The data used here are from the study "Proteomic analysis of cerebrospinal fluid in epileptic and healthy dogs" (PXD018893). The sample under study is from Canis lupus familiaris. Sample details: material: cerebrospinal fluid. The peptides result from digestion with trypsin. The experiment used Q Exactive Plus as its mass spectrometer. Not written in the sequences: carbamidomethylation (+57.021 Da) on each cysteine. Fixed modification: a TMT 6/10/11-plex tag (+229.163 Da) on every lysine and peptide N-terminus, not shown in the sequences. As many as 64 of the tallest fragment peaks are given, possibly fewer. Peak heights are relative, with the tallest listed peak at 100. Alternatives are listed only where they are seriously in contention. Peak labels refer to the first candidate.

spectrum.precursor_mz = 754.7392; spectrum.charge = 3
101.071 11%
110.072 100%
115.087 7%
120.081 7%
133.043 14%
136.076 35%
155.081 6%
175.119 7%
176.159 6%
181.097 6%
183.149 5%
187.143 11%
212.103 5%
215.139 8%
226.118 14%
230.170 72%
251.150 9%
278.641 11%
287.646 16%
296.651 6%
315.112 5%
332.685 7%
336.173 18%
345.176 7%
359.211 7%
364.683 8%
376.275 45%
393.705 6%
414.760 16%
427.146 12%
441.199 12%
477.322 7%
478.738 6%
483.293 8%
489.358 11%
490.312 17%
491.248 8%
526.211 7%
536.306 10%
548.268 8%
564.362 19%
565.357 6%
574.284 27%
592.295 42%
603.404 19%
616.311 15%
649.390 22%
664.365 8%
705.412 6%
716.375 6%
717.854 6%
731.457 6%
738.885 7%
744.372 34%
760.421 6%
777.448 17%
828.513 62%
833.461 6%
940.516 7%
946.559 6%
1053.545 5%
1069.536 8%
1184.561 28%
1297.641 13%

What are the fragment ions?
376.275 (y1 +K), 490.312 (y2 +N), 603.404 (y3 +L), 731.457 (y4 +Q), 828.513 (y5 +P), 414.760 (y5^2+), 483.293 (y6^2+ +H), 359.211 (b1 +E), 616.311 (b3 +QE), 744.372 (b4 +Q), 1069.536 (b7 +PIN[Deamidated]), 1184.561 (b8 +D), 1297.641 (b9 +L), 717.854 (b10^2+ +H), 716.375 (a4), 441.199 (int PIN[Deamidated]D), 101.071 (imm Q), 110.072 (imm H), 230.170 (intact tag)

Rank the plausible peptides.
EQEQPIN[Deamidated]DLHPQLNK
Conf.: very likely, 95%
Other contenders: nothing close